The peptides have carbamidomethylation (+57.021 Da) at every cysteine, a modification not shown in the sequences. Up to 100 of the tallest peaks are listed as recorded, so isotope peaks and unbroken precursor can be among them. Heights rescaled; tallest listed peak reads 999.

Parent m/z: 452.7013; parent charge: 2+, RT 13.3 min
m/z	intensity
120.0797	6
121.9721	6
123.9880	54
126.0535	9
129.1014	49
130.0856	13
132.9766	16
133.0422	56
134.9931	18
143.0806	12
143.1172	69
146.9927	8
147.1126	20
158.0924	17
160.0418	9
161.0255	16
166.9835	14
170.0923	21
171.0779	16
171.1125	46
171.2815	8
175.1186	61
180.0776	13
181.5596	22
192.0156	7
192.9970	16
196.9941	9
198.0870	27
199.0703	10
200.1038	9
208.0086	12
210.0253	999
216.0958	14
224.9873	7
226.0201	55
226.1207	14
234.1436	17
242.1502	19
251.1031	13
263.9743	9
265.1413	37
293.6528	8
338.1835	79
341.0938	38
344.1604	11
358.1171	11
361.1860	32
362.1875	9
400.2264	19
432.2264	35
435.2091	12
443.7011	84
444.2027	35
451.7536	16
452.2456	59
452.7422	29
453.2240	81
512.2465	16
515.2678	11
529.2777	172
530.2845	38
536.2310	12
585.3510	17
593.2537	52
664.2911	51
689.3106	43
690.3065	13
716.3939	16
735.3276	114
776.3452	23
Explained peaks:
- y1, 175.1186
- y3, 361.1860
- y4, 432.2264
- y5, 529.2777
- y5 2+, 265.1413
- y6, 689.3106
- y7, 776.3452
- b2, 216.0958
- y1-NH3, 158.0924
- y3-NH3, 344.1604
- y5-NH3, 512.2465
- b2-H2O, 198.0870
- b2-NH3, 199.0703
- b3-H2O, 358.1171
- p-H2O 2+, 443.7011
- int. PAG, 226.1207
- y3 isotope, 362.1875
- p-H2O 2+ isotope, 444.2027
- y5 isotope, 530.2845
Plausible peptides:
1. QSCPAGER: 99%
Modifications: only the fixed ones | Formula: C34H57N13O14S | Monoisotopic mass: 903.3869 Da | Mass error: +1.3 ppm | Intensity explained: 23% | Bonds covered: 6 of 7 | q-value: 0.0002 | From protein: IgGFc-binding protein (FCGBP, Q9Y6R7) | Location: 839-846 | Stretches of unproven order: G6-E7

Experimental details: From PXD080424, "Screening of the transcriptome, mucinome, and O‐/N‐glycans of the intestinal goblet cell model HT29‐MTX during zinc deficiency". Sample: Homo sapiens. The proteins underwent trypsin digestion. Note that the data were acquired on Orbitrap Eclipse with HCD fragmentation.